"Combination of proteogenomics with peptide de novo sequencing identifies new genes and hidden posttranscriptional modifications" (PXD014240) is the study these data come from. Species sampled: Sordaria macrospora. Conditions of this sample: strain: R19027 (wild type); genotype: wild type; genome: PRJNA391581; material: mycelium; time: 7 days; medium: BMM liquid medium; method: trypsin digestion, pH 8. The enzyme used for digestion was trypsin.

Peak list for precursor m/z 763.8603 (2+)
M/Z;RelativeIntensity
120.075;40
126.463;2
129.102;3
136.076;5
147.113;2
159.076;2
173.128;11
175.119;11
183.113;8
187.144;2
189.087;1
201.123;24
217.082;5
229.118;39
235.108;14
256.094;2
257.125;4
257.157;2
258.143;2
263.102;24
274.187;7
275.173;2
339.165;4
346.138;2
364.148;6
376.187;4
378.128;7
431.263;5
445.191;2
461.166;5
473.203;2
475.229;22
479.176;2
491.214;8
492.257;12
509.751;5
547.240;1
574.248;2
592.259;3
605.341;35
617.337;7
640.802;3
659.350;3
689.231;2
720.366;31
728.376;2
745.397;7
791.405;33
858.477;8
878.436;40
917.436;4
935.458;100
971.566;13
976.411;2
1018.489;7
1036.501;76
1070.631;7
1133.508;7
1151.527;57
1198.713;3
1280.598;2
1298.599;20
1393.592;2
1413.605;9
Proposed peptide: LDFDTGSADLW[+31.9898]VR, highly likely
Mods: dioxidation on W11
Calculated monoisotopic mass: 1525.7049 Da
Matched intensity: 78%
Bond coverage: 11 of 12
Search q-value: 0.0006
Protein's organism: Sordaria macrospora
Order taken from the database: L1-D2
Peaks accounted for: 935.46: y8, 1036.50: y9, 1151.53: y10, 878.44: y7, 229.12: b2, 605.34: y4, 791.41: y6, 720.37: y5, 263.10: int(DF), 201.12: a2, 475.23: y3-NH3, 1298.60: y11, 235.11: int(DF-CO), 492.26: y3, 175.12: y1, 491.21: b4, 378.13: int(DFD), 1018.49: y9-H2O, 274.19: y2, 364.15: int(FDT), 217.08: int(DT), 509.75: y9-H2O++, 376.19: b3, 640.80: y11-H2O++, 592.26: b5, 346.14: int(FDT-H2O), 479.18: int(DFDT), 257.16: y2-NH3, 1280.60: y11-H2O, 159.08: int(TG), 574.25: b5-H2O, 473.20: b4-H2O, 189.09: int(DT-CO)